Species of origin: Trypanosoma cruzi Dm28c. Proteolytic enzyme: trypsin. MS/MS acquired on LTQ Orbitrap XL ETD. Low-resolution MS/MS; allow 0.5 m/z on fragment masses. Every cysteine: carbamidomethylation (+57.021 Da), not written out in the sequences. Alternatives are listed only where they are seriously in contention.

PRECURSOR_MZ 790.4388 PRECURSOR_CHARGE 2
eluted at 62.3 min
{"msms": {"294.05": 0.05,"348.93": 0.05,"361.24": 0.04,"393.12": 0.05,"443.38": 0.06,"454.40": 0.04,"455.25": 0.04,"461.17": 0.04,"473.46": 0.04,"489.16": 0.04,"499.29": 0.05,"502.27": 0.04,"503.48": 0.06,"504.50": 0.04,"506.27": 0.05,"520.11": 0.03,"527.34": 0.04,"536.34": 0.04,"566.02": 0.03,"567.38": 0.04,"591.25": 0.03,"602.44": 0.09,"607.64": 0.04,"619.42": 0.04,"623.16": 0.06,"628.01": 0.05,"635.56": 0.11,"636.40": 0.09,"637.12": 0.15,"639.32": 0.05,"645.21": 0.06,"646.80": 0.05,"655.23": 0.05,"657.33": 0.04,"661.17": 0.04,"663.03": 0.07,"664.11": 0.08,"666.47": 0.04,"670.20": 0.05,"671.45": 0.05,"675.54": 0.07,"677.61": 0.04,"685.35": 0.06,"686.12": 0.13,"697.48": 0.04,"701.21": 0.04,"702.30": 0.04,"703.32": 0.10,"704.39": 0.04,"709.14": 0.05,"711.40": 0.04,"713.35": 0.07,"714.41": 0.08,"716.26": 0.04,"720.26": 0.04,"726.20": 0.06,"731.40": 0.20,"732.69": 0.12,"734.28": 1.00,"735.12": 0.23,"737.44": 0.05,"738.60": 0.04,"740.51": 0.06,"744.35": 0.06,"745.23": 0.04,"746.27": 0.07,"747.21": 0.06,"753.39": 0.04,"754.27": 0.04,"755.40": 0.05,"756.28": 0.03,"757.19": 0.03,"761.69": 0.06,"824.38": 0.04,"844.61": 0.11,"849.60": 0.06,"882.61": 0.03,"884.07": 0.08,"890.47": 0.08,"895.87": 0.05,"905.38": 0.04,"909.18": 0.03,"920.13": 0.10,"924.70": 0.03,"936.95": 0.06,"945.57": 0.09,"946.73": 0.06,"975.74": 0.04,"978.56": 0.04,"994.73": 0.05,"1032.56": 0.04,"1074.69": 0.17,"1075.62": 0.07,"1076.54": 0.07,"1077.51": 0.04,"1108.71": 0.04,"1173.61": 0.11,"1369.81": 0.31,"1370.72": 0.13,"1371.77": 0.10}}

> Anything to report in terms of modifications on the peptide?
Modifications to report: none.

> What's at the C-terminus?
Arginine (R).

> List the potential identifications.
LPPVVETLEEQVAR
ID confidence: near certain, 99%

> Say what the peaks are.
y5+ 602.44, b6+ 635.56, y11++ 637.12, y6-NH3+ 714.41, y6+ 731.40, y13++ 734.28, y7+ 844.61, b8+ 849.60, y8+ 945.57, y8+ isotope 946.73, b9+ 978.56, y9+ 1074.69, y9+ isotope 1075.62, y10+ 1173.61, y12+ 1369.81, y12+ isotope 1370.72

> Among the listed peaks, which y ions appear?
y5, y6, y7, y8, y9, y10, y11, y12 and y13.

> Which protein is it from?
Malic enzyme (TCDM_00813, V5DSI1), residues 42 to 55.

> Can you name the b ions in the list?
b6, b8 and b9.